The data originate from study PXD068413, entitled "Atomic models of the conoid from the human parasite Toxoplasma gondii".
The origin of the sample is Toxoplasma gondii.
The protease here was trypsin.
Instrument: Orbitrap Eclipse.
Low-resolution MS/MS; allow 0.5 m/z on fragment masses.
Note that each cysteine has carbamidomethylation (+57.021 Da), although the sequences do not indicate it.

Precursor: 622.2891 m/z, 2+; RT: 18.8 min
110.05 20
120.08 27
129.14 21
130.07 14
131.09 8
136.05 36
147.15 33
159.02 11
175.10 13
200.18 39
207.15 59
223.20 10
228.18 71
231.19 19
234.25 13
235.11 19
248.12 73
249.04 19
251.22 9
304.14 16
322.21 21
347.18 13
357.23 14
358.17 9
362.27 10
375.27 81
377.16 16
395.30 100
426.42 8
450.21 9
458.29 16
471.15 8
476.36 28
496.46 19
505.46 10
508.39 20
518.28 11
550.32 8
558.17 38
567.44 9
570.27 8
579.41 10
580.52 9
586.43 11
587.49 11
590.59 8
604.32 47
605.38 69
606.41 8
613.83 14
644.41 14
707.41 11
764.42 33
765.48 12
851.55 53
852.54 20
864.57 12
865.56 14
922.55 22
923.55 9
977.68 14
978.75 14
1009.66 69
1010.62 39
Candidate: AYSASGQEQFR (99%)
Modifications: none
Molecular formula: C53H78N16O19
Precursor mass error: +0.6 ppm
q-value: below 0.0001
Source protein: Zinc finger (CCCH type) motif-containing protein (TGME49_256820, S8GBL0)
Location: 801-811
Organism: Toxoplasma gondii
Residues whose order the peaks leave open: A1-Y2, S3-A4, Q9-F10
Peak annotations:
ion	m/z
b4-H2O	375.27
y9	1009.66
a2	207.15
y7	851.55
y9 isotope	1010.62
immonium Y	136.05
y6	764.42
immonium F	120.08
y8 or b9	922.55
b3 or y2	322.21
y7 isotope	852.54
b2	235.11
b3-H2O or y2-H2O	304.14
y1	175.10
y6 isotope	765.48
y5	707.41
y9²⁺	505.46
y4	579.41
y3	450.21
y7²⁺	426.42